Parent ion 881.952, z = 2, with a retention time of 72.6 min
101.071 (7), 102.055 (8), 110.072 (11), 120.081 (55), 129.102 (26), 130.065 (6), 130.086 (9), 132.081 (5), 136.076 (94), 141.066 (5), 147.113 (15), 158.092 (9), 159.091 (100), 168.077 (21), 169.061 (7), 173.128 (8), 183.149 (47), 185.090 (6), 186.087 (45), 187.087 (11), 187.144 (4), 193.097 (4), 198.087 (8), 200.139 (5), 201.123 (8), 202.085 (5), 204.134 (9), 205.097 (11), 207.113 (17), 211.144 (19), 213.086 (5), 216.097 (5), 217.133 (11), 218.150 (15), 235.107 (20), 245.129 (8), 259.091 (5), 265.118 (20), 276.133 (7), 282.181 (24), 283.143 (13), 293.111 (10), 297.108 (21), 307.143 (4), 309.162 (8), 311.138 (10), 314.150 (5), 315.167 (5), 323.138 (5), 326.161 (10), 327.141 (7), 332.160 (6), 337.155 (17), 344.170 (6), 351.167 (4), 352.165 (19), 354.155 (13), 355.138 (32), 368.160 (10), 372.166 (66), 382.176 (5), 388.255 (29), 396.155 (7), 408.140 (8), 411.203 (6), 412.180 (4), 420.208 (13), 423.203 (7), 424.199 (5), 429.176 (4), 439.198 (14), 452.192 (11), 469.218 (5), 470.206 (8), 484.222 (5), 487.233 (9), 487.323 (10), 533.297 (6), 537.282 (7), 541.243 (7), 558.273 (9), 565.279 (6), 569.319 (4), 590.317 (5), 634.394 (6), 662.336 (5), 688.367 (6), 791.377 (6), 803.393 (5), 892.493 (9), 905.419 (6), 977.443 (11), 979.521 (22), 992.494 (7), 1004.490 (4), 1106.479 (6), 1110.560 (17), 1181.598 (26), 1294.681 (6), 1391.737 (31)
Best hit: QGWPIAMSGSNFVGIAK, near certain
Elemental formula: C80H123N21O22S
Monoisotopic mass: 1761.8872 Da
Backbone bonds with an ion: 12 of 16
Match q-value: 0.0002
Cleavage: one end was not made by the enzyme
Peak assignments: a(1) 101.071 | imm(F) 120.081 | y(1)-H2O 129.102 | y(1)-NH3 130.086 | y(1) 147.113 | a(2) 158.092 | imm(W) 159.091 | b(2)-H2O 168.077 | b(2)-NH3 169.061 | internal PI-CO 183.149 | b(2) 186.087 | y(2)-H2O 200.139 | y(2)-NH3 201.123 | internal PI 211.144 | y(2) 218.150 | internal PIA 282.181 | a(3) 344.170 | b(3)-H2O 354.155 | b(3)-NH3 355.138 | b(3) 372.166 | y(4) 388.255 | b(4)-NH3 452.192 | b(4) 469.218 | y(5) 487.323 | b(5)-NH3 565.279 | y(6) 634.394 | y(9) 892.493 | y(10) 979.521 | y(11) 1110.560 | y(12) 1181.598 | y(13) 1294.681 | y(14) 1391.737

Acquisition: The material is from Drosophila melanogaster. For digestion, trypsin was used. Instrument = Q Exactive; fragmentation = HCD.